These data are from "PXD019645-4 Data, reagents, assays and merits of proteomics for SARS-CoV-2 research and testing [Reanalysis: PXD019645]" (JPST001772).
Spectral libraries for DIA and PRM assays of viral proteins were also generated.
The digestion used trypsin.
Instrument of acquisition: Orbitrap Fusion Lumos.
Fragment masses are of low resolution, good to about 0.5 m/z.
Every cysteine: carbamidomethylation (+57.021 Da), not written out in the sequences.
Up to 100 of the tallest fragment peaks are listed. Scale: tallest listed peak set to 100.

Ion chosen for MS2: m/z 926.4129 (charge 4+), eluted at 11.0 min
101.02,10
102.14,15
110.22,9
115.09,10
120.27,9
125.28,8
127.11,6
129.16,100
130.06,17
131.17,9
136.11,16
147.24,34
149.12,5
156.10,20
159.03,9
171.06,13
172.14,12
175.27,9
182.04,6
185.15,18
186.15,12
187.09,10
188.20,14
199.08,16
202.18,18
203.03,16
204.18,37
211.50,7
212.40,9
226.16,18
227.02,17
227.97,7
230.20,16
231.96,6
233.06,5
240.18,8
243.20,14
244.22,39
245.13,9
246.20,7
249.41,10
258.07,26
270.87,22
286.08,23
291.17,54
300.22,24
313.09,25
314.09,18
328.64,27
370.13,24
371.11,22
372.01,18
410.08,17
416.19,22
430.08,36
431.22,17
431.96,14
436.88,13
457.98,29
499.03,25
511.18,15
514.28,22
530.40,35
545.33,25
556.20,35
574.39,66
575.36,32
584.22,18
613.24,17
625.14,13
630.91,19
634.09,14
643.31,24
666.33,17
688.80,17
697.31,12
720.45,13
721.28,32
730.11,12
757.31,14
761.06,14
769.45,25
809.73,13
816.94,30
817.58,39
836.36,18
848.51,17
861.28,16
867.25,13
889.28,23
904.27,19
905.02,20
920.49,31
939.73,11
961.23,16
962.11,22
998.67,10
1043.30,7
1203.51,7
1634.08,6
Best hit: IKQCLEDSDAGASNEYDSSPAAWNKEDFPWSGK 0.99
Modifications: only the fixed ones
Theoretical neutral mass: 3701.6216 Da
Precursor error: +0.2 ppm
Explained intensity: 32%
Cleavages seen: 15 of 32
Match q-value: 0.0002
Peak labels: 129.16 = y1-H2O+, 574.39 = y5+, 291.17 = y3+, 204.18 = y2+, 530.40 = b4+, 147.24 = y1+, 721.28 = y6+, 575.36 = y5+ isotope, 816.94 = y14++, 545.33 = b9++, 643.31 = b5+, 370.13 = b3+, 904.27 = y16++, 836.36 = y7+, 848.51 = y23+++, 136.11 = imm Y, 697.31 = y11++, 159.03 = imm W, 120.27 = imm F, 1043.30 = y18++